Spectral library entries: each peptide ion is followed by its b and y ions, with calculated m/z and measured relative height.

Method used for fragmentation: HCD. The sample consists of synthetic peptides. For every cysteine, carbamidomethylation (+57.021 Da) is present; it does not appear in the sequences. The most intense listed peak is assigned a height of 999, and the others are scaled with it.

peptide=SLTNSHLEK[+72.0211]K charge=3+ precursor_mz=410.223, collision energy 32
147.113, 243 (y1) / 201.123, 280 (b2) / 302.171, 29 (b3) /
347.229, 359 (y2) / 363.711, 49 (y5²⁺) / 407.227, 113 (y6²⁺) /
464.248, 187 (y7²⁺) / 476.271, 136 (y3) / 514.772, 999 (y8²⁺) /
571.314, 25 (y9²⁺) / 589.356, 152 (y4) / 726.414, 115 (y5) /
813.446, 143 (y6) / 882.432, 11 (b8) / 927.489, 3 (y7)

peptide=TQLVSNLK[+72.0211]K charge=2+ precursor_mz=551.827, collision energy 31
147.113, 156 (y1) / 230.114, 999 (b2) / 331.198, 14 (y5²⁺) /
343.198, 252 (b3) / 347.229, 238 (y2) / 380.732, 6 (y6²⁺) /
437.274, 37 (y7²⁺) / 442.266, 33 (b4) / 460.313, 74 (y3) /
574.356, 77 (y4) / 661.388, 419 (y5) / 756.425, 25 (b7) /
760.456, 382 (y6) / 873.540, 663 (y7) / 1001.599, 10 (y8)

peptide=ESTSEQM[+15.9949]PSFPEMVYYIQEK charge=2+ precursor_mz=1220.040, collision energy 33
147.113, 192 (y1) / 276.155, 207 (y2) / 404.214, 286 (y3) /
517.298, 360 (y4) / 680.361, 446 (y5) / 843.425, 455 (y6) /
1202.576, 418 (y9) / 1299.629, 999 (y10) / 1446.697, 297 (y11) /
1630.782, 887 (y13)

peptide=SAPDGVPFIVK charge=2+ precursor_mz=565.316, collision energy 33
147.113, 209 (y1) / 159.076, 93 (b2) / 246.181, 169 (y2) /
256.129, 7 (b3) / 359.265, 91 (y3) / 486.282, 797 (y9²⁺) /
506.334, 32 (y4) / 527.246, 12 (b6) / 603.386, 999 (y5) /
702.455, 49 (y6) / 759.476, 534 (y7) / 874.503, 711 (y8) /
971.556, 202 (y9)

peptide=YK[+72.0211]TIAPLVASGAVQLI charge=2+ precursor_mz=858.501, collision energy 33
132.102, 176 (y1) / 245.186, 162 (y2) / 364.187, 438 (b2) /
373.245, 88 (y3) / 465.234, 346 (b3) / 472.313, 10 (y4) /
479.784, 999 (b8²⁺) / 515.303, 489 (b9²⁺) / 558.819, 40 (b10²⁺) /
578.318, 479 (b4) / 587.329, 31 (b11²⁺) / 622.848, 51 (b12²⁺) /
649.356, 259 (b5) / 687.404, 13 (y7) / 746.408, 63 (b6) /
758.441, 16 (y8) / 857.509, 9 (y9) / 859.492, 674 (b7) /
958.561, 160 (b8) / 1029.598, 42 (b9) / 1067.646, 21 (y11) /
1116.630, 12 (b10) / 1173.651, 33 (b11) / 1244.688, 58 (b12) /
1343.757, 9 (b13)

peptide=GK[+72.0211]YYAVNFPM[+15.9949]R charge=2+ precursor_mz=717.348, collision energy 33
175.119, 190 (y1) / 258.145, 999 (b2) / 322.154, 11 (y2) /
390.197, 10 (y6²⁺) / 419.207, 212 (y3) / 421.208, 394 (b3) /
566.276, 126 (y4) / 655.309, 39 (b5) / 680.318, 227 (y5) /
779.387, 185 (y6) / 850.424, 294 (y7) / 1013.487, 263 (y8) /
1015.488, 37 (b8) / 1112.541, 693 (b9) / 1176.551, 236 (y9)

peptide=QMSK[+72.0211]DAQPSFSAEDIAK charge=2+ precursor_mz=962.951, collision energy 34
147.113, 73 (y1) / 218.150, 124 (y2) / 260.106, 98 (b2) /
331.234, 68 (y3) / 347.138, 72 (b3) / 446.261, 100 (y4) /
532.767, 17 (y10²⁺) / 575.304, 93 (y5) / 646.341, 55 (y6) /
662.281, 35 (b5) / 733.319, 26 (b6) / 733.373, 108 (y7) /
861.377, 22 (b7) / 880.441, 67 (y8) / 967.473, 59 (y9) /
1064.526, 999 (y10) / 1192.584, 38 (y11) / 1263.622, 124 (y12) /
1378.649, 123 (y13) / 1578.765, 25 (y14) / 1665.797, 70 (y15)

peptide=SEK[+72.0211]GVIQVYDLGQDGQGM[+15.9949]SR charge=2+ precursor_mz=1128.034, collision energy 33
175.119, 558 (y1) / 217.082, 176 (b2) / 262.151, 244 (y2) /
417.198, 957 (b3) / 466.208, 191 (y4) / 474.219, 999 (b4) /
573.288, 721 (b5) / 651.288, 929 (y6) / 686.372, 257 (b6) /
766.315, 240 (y7) / 951.395, 775 (y9) / 1064.479, 747 (y10) /
1179.506, 488 (y11) / 1342.569, 982 (y12) / 1441.638, 415 (y13) /
1569.696, 381 (y14) / 1682.780, 210 (y15)

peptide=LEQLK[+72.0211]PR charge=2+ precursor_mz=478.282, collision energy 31
175.119, 150 (y1) / 243.134, 433 (b2) / 272.172, 746 (y2) /
293.190, 16 (y4²⁺) / 342.700, 2 (b5²⁺) / 357.219, 53 (y5²⁺) /
371.193, 196 (b3) / 472.288, 380 (y3) / 484.277, 57 (b4) /
585.372, 507 (y4) / 684.393, 20 (b5) / 713.430, 999 (y5) /
842.473, 280 (y6)

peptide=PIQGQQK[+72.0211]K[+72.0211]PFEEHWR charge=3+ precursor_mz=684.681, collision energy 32
175.119, 407 (y1) / 211.144, 132 (b2) / 249.632, 14 (y3²⁺) /
339.203, 169 (b3) / 361.198, 114 (y2) / 396.224, 70 (b4) /
426.732, 102 (b7²⁺) / 498.257, 253 (y3) / 500.735, 203 (y7²⁺) /
524.283, 107 (b5) / 600.793, 71 (y8²⁺) / 627.300, 163 (y4) /
652.341, 269 (b6) / 756.342, 311 (y5) / 777.894, 16 (b12²⁺) /
852.457, 191 (b7) / 857.421, 5 (y12²⁺) / 903.411, 62 (y6) /
921.450, 64 (y13²⁺) / 977.992, 15 (y14²⁺) / 1000.464, 999 (y7) /
1052.573, 45 (b8) / 1200.580, 107 (y8) / 1400.696, 34 (y9) /
1528.754, 13 (y10) / 1554.780, 14 (b12)

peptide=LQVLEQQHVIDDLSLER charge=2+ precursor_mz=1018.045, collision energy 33
175.119, 962 (y1) / 242.150, 999 (b2) / 341.218, 539 (b3) /
454.302, 138 (b4) / 583.345, 90 (b5) / 617.362, 393 (y5) /
732.389, 392 (y6) / 847.416, 234 (y7) / 847.939, 223 (y14²⁺) /
960.500, 995 (y8) / 961.503, 594 (y16²⁺) / 976.521, 206 (b8) /
1059.568, 388 (y9) / 1196.627, 715 (y10) / 1324.686, 154 (y11) /
1452.744, 290 (y12) / 1581.787, 252 (y13)